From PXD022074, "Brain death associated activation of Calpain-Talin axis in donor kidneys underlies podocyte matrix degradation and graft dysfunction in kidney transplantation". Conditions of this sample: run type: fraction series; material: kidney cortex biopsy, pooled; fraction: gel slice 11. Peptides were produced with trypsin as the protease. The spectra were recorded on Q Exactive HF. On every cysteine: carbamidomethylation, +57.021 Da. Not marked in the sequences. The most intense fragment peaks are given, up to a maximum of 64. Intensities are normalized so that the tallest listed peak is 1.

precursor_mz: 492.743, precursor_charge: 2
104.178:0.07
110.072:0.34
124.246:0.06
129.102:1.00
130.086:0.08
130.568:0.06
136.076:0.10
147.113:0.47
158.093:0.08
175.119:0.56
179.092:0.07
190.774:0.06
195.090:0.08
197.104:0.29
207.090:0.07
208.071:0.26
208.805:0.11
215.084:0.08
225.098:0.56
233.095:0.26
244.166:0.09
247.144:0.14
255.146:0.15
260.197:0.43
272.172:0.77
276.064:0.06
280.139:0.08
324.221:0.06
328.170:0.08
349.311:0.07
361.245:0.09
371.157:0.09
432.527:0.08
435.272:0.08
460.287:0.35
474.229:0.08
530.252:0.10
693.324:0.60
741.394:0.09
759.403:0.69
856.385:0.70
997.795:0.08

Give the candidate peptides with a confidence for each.
KYYEEPR
Certainty: confident
Close rivals: none found

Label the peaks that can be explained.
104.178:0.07 unassigned
110.072:0.34 unassigned
124.246:0.06 unassigned
129.102:1.00 unassigned
130.086:0.08 unassigned
130.568:0.06 unassigned
136.076:0.10 imm Y
147.113:0.47 unassigned
158.093:0.08 y1-17
175.119:0.56 y1
179.092:0.07 unassigned
190.774:0.06 unassigned
195.090:0.08 unassigned
197.104:0.29 unassigned
207.090:0.07 unassigned
208.071:0.26 unassigned
208.805:0.11 unassigned
215.084:0.08 unassigned
225.098:0.56 unassigned
233.095:0.26 unassigned
244.166:0.09 unassigned
247.144:0.14 unassigned
255.146:0.15 y2-17
260.197:0.43 unassigned
272.172:0.77 y2
276.064:0.06 unassigned
280.139:0.08 unassigned
324.221:0.06 unassigned
328.170:0.08 unassigned
349.311:0.07 unassigned
361.245:0.09 unassigned
371.157:0.09 unassigned
432.527:0.08 unassigned
435.272:0.08 unassigned
460.287:0.35 unassigned
474.229:0.08 unassigned
530.252:0.10 y4
693.324:0.60 y5
741.394:0.09 unassigned
759.403:0.69 unassigned
856.385:0.70 y6
997.795:0.08 unassigned

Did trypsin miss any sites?
Missed after K1; count 1.

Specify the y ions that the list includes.
y1, y2, y4, y5 and y6.

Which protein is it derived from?
Guanylate-binding protein 1 (GBP1, P32455), residues 446 to 452 (not unique: other genes encoding it, 1).

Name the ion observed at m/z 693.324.
What appears at m/z 693.324 is y5, namely the last 5 residues (YEEPR), charge 1+.